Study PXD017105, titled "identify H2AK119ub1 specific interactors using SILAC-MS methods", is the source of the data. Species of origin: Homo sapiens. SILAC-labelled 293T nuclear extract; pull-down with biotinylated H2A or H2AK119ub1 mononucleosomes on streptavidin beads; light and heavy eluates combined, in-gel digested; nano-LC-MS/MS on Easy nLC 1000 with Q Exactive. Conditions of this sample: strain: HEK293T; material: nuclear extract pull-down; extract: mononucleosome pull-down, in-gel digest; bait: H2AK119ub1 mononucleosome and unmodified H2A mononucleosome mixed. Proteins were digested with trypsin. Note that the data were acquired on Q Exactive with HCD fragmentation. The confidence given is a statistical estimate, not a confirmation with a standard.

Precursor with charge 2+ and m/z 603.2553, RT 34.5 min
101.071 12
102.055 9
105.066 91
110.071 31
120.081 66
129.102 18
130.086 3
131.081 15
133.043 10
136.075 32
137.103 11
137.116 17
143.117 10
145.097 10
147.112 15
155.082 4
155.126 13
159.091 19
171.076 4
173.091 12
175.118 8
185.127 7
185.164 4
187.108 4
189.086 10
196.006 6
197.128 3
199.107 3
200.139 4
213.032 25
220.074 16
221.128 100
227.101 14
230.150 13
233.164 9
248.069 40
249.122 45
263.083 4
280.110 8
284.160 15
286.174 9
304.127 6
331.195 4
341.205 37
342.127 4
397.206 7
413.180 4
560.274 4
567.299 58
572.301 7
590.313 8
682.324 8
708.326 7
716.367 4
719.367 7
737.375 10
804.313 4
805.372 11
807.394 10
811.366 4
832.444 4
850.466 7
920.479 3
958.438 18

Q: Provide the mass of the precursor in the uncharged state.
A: It is 1204.496 Da, since (m/z − 1.00728) × 2 gives that value.

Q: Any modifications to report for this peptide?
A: Yes, the peptide has carbamidomethylation on C2 and a heavy SILAC label on K9.

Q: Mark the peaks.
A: 102.055: Imm-E | 120.081: Imm-F | 133.043: Imm-C(cam) | 137.116: y1-H2O | 155.126: y1 | 159.091: Imm-W | 220.074: a2 | 248.069: b2 | 341.205: y2 | 342.127: int. EDP | 413.180: int. PEW | 567.299: y4 | 682.324: y5 | 811.366: y6 | 958.438: y7

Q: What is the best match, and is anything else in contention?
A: SC(cam)FEDPEWK(+8)
Certainty: near certain, 99%

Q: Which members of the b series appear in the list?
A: b2.

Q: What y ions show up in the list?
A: y1, y2, y4, y5, y6 and y7.

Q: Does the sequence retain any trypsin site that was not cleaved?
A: No missed cleavages.